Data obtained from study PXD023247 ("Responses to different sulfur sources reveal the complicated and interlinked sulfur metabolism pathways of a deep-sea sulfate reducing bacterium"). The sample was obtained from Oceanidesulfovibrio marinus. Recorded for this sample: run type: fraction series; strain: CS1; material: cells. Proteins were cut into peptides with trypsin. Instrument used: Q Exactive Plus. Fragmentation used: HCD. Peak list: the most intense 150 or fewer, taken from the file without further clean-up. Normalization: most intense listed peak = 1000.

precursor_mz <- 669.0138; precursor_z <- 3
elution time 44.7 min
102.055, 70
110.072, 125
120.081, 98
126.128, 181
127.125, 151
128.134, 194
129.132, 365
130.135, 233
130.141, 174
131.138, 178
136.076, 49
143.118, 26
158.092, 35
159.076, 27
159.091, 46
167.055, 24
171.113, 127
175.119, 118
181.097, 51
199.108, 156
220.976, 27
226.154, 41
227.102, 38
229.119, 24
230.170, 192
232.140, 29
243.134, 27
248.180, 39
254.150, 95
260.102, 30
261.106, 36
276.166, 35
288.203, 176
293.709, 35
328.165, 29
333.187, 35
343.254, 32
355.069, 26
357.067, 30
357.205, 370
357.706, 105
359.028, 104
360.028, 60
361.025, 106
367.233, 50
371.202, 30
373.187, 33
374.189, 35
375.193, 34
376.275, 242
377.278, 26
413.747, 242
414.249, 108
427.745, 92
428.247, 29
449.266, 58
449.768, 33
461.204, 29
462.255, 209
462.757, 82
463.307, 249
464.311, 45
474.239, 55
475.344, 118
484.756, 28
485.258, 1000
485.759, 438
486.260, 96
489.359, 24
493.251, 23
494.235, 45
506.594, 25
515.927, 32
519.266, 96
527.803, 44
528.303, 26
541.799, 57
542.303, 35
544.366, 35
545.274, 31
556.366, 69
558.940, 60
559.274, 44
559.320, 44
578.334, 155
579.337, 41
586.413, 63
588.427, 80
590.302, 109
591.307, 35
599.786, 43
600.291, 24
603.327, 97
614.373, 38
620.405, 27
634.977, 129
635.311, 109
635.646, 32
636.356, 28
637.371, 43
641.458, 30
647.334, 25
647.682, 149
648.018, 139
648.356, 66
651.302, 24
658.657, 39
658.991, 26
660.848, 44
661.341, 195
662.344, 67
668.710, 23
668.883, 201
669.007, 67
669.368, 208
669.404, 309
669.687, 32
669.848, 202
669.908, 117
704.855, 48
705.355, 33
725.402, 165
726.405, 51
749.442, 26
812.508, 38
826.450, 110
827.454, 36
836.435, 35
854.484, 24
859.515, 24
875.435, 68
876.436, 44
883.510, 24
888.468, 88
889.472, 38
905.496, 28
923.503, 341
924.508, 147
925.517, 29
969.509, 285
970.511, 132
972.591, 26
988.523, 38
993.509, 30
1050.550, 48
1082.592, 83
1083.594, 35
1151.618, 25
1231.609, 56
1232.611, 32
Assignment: DAGLHPIGNLEGGIAAWTGR
P(correct): 90%
Other contenders: none
Elemental formula: C88H137N27O27; Theoretical neutral mass: 2004.0177 Da; Error: +0.9 ppm; Bond coverage: 11 of 19; Organism: Oceanidesulfovibrio marinus
Annotated peaks: 102.055 immonium E, 110.072 immonium H, 126.128 tag reporter, 127.125 tag reporter, 128.134 tag reporter, 129.132 tag reporter, 130.135 tag reporter, 130.141 tag reporter, 131.138 tag reporter, 158.092 y1-17, 159.076 a2, 159.091 immonium W, 175.119 y1, 232.140 y2, 333.187 y3, 494.235 b5, 519.266 y4, 590.302 y5, 591.307 y5 isotope, 661.341 y6, 662.344 y6 isotope, 669.007 prec^3, 875.435 b9, 876.436 b9 isotope, 888.468 y9, 889.472 y9 isotope, 988.523 b10, 1231.609 b13, 1232.611 b13 isotope